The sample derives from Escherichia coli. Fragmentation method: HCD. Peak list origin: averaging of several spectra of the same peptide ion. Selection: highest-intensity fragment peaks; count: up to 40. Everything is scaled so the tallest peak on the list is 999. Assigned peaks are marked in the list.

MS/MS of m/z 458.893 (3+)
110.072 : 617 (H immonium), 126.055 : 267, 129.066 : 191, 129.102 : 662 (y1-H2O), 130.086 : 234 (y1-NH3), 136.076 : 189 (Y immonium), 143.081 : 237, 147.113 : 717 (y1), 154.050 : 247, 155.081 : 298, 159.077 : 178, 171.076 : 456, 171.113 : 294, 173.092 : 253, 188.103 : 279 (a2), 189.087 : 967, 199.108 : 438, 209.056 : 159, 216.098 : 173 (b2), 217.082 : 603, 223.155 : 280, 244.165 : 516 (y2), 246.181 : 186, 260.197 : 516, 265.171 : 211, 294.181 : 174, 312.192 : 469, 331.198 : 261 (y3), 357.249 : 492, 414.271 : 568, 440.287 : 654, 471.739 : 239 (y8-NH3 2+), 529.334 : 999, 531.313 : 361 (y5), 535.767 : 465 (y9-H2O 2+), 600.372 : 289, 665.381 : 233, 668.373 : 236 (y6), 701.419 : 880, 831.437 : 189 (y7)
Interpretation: NTAEQYHSISPK
Estimated probability: 0.99
Other possibilities: none
Modified residues: none
Molecular formula: C59H91N17O21
Calculated mass: 1373.6575 Da
Share of listed intensity explained: 33%
Order not shown by the fragments: N1-T2, A3-Q5, S8-I9